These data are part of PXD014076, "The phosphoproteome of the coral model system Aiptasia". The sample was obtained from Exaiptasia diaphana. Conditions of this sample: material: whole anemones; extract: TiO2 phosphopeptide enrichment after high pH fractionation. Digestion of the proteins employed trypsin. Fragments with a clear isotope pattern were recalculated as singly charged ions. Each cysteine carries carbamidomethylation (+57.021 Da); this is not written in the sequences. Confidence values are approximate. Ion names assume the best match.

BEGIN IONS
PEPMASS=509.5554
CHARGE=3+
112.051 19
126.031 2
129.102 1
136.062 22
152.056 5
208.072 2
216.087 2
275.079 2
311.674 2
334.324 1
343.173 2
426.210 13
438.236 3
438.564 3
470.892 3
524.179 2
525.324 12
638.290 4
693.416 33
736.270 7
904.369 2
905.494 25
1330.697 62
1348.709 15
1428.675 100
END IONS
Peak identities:
- 525.32: y4
- 343.17: b3
- 524.18: b4
- 736.27: b6
- 693.42: y6-H3PO4
- 905.49: y8-H3PO4
- 426.21: b4-H3PO4
- 638.29: b6-H3PO4
- 904.37: b8-H3PO4
Best hit: RADT[Phospho]PDVS[Phospho]PPRR
Probability: 90%
Alternative assignments: none
Chemical formula: C56H97N21O25P2
Calculated mass: 1525.6440 Da
Intensity explained: 29%
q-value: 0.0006
Protein: BUD13 homolog (A0A913YMD0)
Residues the ladder does not order: R1-D3, P5-D6, V7-S8, P9-R12